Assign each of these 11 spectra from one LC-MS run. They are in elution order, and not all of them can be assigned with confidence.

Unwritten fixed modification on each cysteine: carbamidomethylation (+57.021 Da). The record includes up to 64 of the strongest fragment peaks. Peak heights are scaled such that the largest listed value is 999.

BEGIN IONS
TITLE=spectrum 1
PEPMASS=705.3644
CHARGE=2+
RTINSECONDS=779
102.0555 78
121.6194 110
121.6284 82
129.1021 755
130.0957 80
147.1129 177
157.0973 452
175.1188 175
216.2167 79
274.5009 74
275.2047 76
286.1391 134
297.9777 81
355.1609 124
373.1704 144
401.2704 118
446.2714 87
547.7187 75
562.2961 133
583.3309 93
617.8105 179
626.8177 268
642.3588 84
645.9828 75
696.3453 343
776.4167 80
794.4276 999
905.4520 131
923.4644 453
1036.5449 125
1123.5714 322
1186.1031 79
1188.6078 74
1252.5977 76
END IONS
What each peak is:
- immonium E, 102.0555
- a2, 129.1021
- y1, 147.1129
- b2, 157.0973
- y2, 275.2047
- b3, 286.1391
- b4-H2O, 355.1609
- b4, 373.1704
- y4, 446.2714
- y10++, 562.2961
- y5, 583.3309
- y11-H2O++, 617.8105
- y11++, 626.8177
- precursor-NH3++, 696.3453
- y7, 794.4276
- y8-H2O, 905.4520
- y8, 923.4644
- y9, 1036.5449
- y10, 1123.5714
Candidate: GVESIEPNHGNKK with an M+1 precursor, probability 0.99
Intensity explained: 79% | Cleavages seen: 9 of 12 | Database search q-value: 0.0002

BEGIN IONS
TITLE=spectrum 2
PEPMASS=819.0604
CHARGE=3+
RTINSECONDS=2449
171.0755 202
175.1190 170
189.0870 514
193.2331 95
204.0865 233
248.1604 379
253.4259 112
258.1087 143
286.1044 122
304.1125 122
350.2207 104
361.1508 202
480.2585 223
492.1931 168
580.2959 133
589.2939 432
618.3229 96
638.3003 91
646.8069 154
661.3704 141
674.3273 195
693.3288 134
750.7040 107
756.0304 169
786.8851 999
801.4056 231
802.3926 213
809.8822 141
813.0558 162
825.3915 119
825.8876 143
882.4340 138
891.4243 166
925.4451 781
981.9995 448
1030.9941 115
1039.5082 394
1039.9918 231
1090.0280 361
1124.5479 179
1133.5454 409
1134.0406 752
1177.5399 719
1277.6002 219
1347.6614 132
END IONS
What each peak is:
- b2-H2O, 171.0755
- b2, 189.0870
- y2, 248.1604
- b3-H2O, 258.1087
- int. STD-H2O, 286.1044
- int. STD, 304.1125
- b5, 492.1931
- y10-H2O++, 580.2959
- y10++, 589.2939
- y11-NH3++, 638.3003
- y11++, 646.8069
- y5, 661.3704
- y20+++, 756.0304
- precursor-NH3+++, 813.0558
- y14++, 825.3915
- y14++ isotope, 825.8876
- y7, 891.4243
- y16++, 925.4451
- y17++, 981.9995
- y18-NH3++, 1030.9941
- y18++, 1039.5082
- y19++, 1090.0280
- y20-H2O++, 1124.5479
- y20++, 1133.5454
- y20++ isotope, 1134.0406
- b12, 1277.6002
Candidate: STSTDISIKNDDGTKDDYHLTK with an M+1 precursor, probability 0.99
Intensity explained: 61% | Cleavages seen: 11 of 21 | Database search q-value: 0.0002

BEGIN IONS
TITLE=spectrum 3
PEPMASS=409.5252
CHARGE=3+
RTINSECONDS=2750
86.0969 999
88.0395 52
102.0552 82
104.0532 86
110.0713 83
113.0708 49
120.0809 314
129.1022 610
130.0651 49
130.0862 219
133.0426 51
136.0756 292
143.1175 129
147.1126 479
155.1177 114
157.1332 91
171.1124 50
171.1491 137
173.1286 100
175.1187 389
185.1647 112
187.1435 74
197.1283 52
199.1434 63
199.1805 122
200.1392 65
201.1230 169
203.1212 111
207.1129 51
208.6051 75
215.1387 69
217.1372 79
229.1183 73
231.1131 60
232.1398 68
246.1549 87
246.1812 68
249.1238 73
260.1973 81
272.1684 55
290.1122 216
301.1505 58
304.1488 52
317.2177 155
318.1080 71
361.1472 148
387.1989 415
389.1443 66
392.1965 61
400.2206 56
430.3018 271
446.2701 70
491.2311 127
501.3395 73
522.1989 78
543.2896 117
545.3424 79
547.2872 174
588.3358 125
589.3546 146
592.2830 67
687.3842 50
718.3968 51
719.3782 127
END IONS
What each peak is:
- immonium L/I, 86.0969
- immonium C(cam), 133.0426
- immonium Y, 136.0756
- a2, 171.1124
- y1, 175.1187
- y2, 232.1398
- int. TGW[Oxidation], 361.1472
- y4, 491.2311
- b4, 522.1989
- y5, 592.2830
Candidate: TPCYITGW[Oxidation]GR, probability 0.60

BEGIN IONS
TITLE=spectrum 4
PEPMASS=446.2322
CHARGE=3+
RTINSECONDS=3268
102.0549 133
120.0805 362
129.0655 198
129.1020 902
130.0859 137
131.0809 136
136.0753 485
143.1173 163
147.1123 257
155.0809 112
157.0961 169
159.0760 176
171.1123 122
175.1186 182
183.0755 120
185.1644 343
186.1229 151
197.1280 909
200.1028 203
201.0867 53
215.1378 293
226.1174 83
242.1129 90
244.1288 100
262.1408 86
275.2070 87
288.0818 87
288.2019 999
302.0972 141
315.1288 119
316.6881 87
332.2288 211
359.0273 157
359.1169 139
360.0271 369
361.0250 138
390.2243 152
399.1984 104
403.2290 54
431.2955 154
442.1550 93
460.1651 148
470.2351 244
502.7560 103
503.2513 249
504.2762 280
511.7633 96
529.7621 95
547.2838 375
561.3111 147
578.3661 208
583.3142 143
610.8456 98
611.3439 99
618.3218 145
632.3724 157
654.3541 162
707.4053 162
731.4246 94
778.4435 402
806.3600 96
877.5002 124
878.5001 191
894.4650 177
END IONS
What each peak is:
- y1-H2O, 129.1020
- y1-NH3, 130.0859
- immonium Y, 136.0753
- y1, 147.1123
- a2, 157.0961
- y3++, 200.1028
- b3, 242.1129
- y2-H2O, 244.1288
- y2, 262.1408
- y3, 399.1984
- y4, 470.2351
- y9++, 547.2838
- y5, 583.3142
- y6, 654.3541
Candidate: SPGIYYAIAHDK with an M+2 precursor, probability 0.99
Intensity explained: 26% | Cleavages seen: 7 of 11 | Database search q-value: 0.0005

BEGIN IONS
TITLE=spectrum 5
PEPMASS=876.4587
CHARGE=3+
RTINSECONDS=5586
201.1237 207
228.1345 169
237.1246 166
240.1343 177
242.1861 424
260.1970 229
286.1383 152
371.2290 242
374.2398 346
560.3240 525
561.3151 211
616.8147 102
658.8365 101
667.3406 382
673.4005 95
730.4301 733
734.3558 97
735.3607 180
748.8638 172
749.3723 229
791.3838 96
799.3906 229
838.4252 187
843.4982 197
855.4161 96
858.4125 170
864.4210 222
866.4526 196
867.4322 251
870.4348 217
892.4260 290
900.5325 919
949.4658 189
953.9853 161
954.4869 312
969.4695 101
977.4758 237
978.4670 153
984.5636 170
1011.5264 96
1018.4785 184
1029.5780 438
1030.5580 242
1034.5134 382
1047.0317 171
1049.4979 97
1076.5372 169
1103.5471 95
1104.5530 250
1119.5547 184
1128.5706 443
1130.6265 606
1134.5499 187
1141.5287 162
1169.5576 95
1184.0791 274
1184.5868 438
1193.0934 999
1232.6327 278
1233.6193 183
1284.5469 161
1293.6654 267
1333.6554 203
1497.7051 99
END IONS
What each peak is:
- int. NI, 228.1345
- b2, 242.1861
- y2, 260.1970
- int. VEG, 286.1383
- b3, 371.2290
- y3, 374.2398
- y4, 560.3240
- b11++, 616.8147
- b12-NH3++, 658.8365
- b12++, 667.3406
- y5, 673.4005
- y6, 730.4301
- b13++, 748.8638
- b13++ isotope, 749.3723
- b14++, 799.3906
- y22+++, 838.4252
- y7, 843.4982
- b15-NH3++, 855.4161
- y16-NH3++, 867.4322
- precursor-NH3+++, 870.4348
- b16++, 892.4260
- y8, 900.5325
- b18++, 977.4758
- y18++, 1011.5264
- y9, 1029.5780
- y19++, 1047.0317
- b9, 1104.5530
- y20-H2O++, 1119.5547
- y20++, 1128.5706
- y10, 1130.6265
- b21++, 1184.0791
- y21-NH3++, 1184.5868
- y21++, 1193.0934
- b11, 1232.6327
- y11, 1293.6654
- b12, 1333.6554
Candidate: IKEYADRVEGATYTEGLGIWNIK with an M+1 precursor, probability 0.99
Intensity explained: 70% | Cleavages seen: 17 of 22 | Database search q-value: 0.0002

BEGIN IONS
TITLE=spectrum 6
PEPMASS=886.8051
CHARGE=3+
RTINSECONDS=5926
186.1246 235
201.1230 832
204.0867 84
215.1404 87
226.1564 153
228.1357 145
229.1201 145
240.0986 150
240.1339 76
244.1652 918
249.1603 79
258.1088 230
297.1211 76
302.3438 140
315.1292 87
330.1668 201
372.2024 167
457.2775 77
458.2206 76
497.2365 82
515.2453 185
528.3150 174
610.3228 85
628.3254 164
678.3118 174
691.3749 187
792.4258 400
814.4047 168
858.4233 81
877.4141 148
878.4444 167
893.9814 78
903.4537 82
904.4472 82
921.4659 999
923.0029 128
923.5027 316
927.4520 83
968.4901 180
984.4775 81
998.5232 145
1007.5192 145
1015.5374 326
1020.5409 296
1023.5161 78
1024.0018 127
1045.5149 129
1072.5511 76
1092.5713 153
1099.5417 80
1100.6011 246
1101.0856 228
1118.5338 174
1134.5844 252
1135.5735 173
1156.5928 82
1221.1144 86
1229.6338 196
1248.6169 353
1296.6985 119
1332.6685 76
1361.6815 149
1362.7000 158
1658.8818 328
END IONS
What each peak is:
- int. GK, 186.1246
- b2, 201.1230
- y2-H2O, 226.1564
- int. LN, 228.1357
- int. VE, 229.1201
- int. EQ-H2O, 240.0986
- y2, 244.1652
- int. EQ, 258.1088
- int. EQG-H2O, 297.1211
- int. EQG, 315.1292
- b3, 330.1668
- int. WGK, 372.2024
- y4, 457.2775
- b4, 458.2206
- b5-H2O, 497.2365
- b5, 515.2453
- y5, 528.3150
- b6-H2O, 610.3228
- b6, 628.3254
- y6, 691.3749
- y7, 792.4258
- b7, 814.4047
- y16++, 893.9814
- y8-H2O, 903.4537
- y8-NH3, 904.4472
- y8, 921.4659
- y18++, 1015.5374
- y9, 1020.5409
- b20-NH3++, 1092.5713
- y20++, 1100.6011
- b20++, 1101.0856
- y10, 1134.5844
- y11, 1248.6169
- b12, 1296.6985
- y12, 1361.6815
- y15, 1658.8818
Candidate: TVEQGLWGKPTVLNNVETYANVPK with an M+1 precursor, probability 0.99
Intensity explained: 71% | Cleavages seen: 18 of 23 | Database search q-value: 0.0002

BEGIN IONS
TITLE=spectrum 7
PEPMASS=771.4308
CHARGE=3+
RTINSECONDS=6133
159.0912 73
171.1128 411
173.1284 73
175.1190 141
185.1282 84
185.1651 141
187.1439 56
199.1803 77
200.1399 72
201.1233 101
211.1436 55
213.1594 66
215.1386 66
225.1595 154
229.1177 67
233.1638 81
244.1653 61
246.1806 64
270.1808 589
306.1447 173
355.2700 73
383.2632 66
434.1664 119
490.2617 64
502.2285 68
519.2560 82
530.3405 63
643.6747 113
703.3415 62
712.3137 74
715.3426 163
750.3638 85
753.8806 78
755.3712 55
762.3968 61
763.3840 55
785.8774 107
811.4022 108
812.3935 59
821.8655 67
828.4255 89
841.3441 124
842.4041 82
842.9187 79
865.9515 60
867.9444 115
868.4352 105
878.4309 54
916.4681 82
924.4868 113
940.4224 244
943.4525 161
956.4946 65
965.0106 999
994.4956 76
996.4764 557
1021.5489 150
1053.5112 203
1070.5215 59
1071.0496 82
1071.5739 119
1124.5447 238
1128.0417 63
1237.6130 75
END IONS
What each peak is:
- b2, 171.1128
- y2, 246.1806
- b3, 270.1808
- a4, 355.2700
- b4, 383.2632
- y15++, 865.9515
- y16++, 916.4681
- y17-NH3++, 956.4946
- y17++, 965.0106
- y18++, 1021.5489
Candidate: VAVIPTNEELAICRDTVALVK with an M+1 precursor, probability 0.90
Intensity explained: 31% | Cleavages seen: 6 of 20 | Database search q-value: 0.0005

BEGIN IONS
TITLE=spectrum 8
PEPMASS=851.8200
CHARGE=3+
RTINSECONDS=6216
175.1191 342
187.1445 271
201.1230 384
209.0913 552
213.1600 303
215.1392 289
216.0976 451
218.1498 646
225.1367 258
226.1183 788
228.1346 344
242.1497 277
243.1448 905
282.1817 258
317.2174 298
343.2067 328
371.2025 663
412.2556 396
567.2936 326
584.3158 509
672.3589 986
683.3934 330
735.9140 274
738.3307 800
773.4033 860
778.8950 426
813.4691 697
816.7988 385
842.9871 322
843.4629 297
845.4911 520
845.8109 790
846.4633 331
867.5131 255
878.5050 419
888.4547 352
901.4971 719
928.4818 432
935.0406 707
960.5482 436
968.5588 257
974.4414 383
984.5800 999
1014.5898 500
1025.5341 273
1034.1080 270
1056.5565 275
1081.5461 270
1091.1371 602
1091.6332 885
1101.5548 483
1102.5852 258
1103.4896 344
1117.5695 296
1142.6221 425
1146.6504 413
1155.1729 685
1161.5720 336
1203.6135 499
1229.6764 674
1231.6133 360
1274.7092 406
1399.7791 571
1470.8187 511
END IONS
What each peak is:
- int. TI-CO, 187.1445
- y2-NH3, 201.1230
- int. VL, 213.1600
- int. TI, 215.1392
- int. SQ, 216.0976
- y2, 218.1498
- b2-H2O, 225.1367
- b2-NH3, 226.1183
- int. QL, 242.1497
- b2, 243.1448
- y3, 317.2174
- a3, 343.2067
- b3, 371.2025
- b5-NH3, 567.2936
- b5, 584.3158
- y6, 672.3589
- b6, 683.3934
- y14++, 735.9140
- y7, 773.4033
- y16++, 842.9871
- precursor-NH3+++, 845.4911
- b8, 867.5131
- y17++, 878.5050
- y8, 901.4971
- y18++, 935.0406
- b9, 968.5588
- y19++, 984.5800
- y9, 1014.5898
- y20++, 1034.1080
- y21++, 1091.1371
- y21++ isotope, 1091.6332
- y10, 1142.6221
- y22-NH3++, 1146.6504
- y22++, 1155.1729
- y11, 1229.6764
- y13, 1399.7791
- y14, 1470.8187
Candidate: NKQNVVLATIAGLSQLKTPEEVAK with an M+2 precursor, probability 0.99
Intensity explained: 63% | Cleavages seen: 18 of 23 | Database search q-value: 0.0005

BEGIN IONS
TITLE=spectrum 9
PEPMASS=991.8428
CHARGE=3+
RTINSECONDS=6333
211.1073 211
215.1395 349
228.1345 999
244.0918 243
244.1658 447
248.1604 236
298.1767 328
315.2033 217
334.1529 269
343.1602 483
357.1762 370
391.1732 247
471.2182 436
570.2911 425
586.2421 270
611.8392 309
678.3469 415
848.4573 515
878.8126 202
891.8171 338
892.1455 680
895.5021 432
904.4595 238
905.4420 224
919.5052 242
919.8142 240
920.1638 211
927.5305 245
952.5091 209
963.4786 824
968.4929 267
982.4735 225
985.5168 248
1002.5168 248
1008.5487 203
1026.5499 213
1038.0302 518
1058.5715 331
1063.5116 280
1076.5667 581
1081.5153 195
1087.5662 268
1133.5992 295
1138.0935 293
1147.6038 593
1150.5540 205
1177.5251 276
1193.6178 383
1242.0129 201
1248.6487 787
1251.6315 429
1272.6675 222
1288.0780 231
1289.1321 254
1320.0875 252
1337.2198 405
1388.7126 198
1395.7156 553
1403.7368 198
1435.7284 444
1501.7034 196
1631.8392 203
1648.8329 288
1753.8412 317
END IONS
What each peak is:
- b2-NH3, 211.1073
- b2, 228.1345
- b18-NH3++, 1038.0302
- y18++, 1087.5662
Candidate: VQSYFDGIKADWLDSIRPQKEGDFR with an M+3 precursor, probability 0.30; else RAWAHNVQVMVEGPGHVPLDQVAANM[Oxidation]K with an M+3 precursor, probability 0.05

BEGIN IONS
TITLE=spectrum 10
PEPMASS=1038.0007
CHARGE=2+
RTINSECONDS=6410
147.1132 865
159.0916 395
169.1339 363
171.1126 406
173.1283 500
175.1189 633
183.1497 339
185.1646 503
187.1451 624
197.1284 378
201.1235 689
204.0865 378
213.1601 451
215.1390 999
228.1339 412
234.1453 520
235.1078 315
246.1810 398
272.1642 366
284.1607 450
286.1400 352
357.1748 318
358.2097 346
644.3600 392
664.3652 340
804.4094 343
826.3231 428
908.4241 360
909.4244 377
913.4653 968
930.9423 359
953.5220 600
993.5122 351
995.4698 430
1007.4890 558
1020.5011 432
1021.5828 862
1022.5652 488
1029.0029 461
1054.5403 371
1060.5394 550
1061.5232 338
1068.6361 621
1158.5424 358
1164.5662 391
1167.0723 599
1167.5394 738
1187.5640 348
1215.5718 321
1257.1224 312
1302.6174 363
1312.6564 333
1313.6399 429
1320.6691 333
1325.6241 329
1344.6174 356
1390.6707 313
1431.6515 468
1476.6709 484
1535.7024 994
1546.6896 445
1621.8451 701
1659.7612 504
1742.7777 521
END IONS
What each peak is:
- y1, 147.1132
- a2, 187.1451
- b2-H2O, 197.1284
- b2, 215.1390
- y2, 234.1453
- int. VAD, 286.1400
- y6, 644.3600
- y17++, 930.9423
- precursor-H2O++, 1029.0029
- y11, 1302.6174
- b13, 1431.6515
- y13, 1476.6709
- b16, 1742.7777
Candidate: TLVADVSSCFLSEPVDVSK plus a sodium ion in place of a proton (+21.982 Da), site not determined, probability 0.40

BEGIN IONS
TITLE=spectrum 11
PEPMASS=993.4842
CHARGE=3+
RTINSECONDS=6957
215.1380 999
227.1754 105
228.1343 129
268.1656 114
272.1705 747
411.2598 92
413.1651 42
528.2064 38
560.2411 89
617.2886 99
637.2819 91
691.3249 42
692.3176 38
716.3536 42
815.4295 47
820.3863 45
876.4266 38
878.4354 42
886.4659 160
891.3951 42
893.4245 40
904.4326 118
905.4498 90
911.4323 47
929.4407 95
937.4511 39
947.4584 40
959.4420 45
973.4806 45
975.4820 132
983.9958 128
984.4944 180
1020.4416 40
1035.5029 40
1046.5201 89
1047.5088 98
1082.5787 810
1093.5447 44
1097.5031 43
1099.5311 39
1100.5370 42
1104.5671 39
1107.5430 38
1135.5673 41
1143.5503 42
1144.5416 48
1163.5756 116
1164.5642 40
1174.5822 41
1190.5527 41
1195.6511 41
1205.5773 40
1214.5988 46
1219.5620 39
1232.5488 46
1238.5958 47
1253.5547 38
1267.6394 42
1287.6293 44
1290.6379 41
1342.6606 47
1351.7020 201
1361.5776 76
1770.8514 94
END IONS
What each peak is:
- int. PVA, 268.1656
- y2, 272.1705
- b4-H2O, 413.1651
- b5-H2O, 560.2411
- y5, 617.2886
- b6, 691.3249
- y6, 716.3536
- y7, 815.4295
- y8, 886.4659
- b8, 911.4323
- y10, 1082.5787
- y21++, 1143.5503
- y11, 1195.6511
Candidate: DVDTFLGYANEENLEAIPVAVVTEDPR with an M+2 precursor, probability 0.35; else DVDTFLGYANEEN[Deamidated]LEAIPVAVVTEDPR with an M+1 precursor, probability 0.30; else DVDTFLGYAN[Deamidated]EENLEAIPVAVVTEDPR with an M+1 precursor, probability 0.25
Either deamidation, or the instrument picked a heavier isotope.

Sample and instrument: Proteins were digested with trypsin.